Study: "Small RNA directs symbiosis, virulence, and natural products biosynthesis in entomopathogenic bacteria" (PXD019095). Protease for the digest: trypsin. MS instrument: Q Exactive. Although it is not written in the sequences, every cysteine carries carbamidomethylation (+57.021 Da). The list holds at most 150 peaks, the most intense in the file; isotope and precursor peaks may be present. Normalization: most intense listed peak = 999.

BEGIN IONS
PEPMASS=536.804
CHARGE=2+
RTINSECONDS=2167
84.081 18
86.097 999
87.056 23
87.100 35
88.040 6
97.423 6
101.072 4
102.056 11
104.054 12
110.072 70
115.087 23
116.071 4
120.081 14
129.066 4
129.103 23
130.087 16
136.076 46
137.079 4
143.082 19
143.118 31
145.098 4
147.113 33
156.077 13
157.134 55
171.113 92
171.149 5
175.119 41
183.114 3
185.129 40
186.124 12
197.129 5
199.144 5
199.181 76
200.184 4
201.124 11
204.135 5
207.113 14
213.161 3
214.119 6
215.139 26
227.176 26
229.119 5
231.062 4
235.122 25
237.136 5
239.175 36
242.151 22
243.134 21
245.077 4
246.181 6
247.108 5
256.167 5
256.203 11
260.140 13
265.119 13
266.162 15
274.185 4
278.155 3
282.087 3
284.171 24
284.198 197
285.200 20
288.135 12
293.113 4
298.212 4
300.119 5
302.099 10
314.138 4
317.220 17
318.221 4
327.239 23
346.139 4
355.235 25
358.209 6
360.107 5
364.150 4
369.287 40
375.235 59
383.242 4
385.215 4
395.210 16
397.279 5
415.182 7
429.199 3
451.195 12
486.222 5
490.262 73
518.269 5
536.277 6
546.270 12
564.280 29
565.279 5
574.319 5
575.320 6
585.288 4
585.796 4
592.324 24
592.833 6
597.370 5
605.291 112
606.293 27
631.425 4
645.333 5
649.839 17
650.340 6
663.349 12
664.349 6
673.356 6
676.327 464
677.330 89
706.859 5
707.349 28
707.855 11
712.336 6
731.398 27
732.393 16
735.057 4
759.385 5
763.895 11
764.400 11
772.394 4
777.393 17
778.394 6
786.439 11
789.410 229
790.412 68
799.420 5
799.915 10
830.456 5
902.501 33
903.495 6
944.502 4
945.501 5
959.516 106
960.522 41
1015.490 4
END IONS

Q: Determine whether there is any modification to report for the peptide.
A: No modifications to list.

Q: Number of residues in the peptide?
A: 10 residues in total.

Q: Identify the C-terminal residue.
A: Residue: arginine (R).

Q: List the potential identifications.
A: LGLIADDTVR (firm)

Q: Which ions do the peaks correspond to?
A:
86.097: immonium L/I
87.100: immonium L/I isotope
88.040: immonium D
143.118: a2
157.134: int(IA-CO)
171.113: b2
175.119: y1
183.114: int(TV-H2O)
185.129: int(IA)
199.181: int(LI-CO)
200.184: int(LI-CO) isotope
201.124: int(TV)
227.176: int(LI)
231.062: int(DD)
256.203: a3
274.185: y2
284.198: b3
285.200: b3 isotope
298.212: int(LIA)
302.099: int(ADD)
355.235: int(GLIA)
358.209: y3-NH3
369.287: a4
375.235: y3
395.210: y7²⁺
397.279: b4
415.182: int(IADD)
490.262: y4
605.291: y5
606.293: y5 isotope
676.327: y6
677.330: y6 isotope
789.410: y7
790.412: y7 isotope
799.420: b8
902.501: y8
903.495: y8 isotope
959.516: y9
960.522: y9 isotope

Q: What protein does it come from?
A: 4-hydroxy-tetrahydrodipicolinate synthase (dapA, A0A6L9JHR6), residues 266 to 275.

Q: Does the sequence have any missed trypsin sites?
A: It has none.